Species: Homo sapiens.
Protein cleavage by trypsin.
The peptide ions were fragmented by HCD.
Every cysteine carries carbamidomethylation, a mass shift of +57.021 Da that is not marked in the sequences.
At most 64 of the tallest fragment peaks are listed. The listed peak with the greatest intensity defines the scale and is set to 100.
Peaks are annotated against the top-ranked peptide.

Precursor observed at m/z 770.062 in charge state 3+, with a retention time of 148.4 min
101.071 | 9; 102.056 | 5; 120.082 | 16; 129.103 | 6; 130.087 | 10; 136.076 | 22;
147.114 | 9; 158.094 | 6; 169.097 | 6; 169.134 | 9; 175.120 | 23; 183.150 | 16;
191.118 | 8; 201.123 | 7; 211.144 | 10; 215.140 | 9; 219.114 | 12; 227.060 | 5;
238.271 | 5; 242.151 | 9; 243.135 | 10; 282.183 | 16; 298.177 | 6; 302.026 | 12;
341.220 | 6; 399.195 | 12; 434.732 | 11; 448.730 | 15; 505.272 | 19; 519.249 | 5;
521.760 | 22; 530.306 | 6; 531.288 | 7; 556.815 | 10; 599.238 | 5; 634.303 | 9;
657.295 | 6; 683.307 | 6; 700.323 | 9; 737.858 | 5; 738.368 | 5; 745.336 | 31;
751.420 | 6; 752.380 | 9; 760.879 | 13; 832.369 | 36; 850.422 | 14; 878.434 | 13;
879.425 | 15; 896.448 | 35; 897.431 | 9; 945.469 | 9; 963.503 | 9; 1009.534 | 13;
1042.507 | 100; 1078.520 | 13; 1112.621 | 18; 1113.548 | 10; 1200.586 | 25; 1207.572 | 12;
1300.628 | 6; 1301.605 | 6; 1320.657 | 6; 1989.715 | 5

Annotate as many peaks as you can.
{"y1 +K": 147.114, "y4 +EQD": 519.249, "y6 +PE": 745.336, "y7 +S": 832.369, "y8 +I": 945.469, "y9 +P": 1042.507, "y9^2+": 521.760, "y10 +A": 1113.548, "y11 +S": 1200.586, "b2 +QL": 242.151, "b7": 700.323, "b9 +PV": 896.448, "b10 +L": 1009.534, "y1-H2O": 129.103, "y1-NH3": 130.087, "b7-NH3": 683.307, "b9-H2O": 878.434, "b9-NH3": 879.425, "a1": 101.071, "AP internal": 169.097, "PI-CO internal": 183.150, "IS internal": 201.123, "PI internal": 211.144, "API internal": 282.183, "PIS internal": 298.177, "PEEQD internal": 599.238, "immonium E": 102.056}

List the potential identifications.
  QLNETGGPVLVSAPISPEEQDK [almost certain, 99%]

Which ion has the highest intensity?
The m/z 1042.507 peak is y9, meaning the last 9 residues (PISPEEQDK), charge 1+.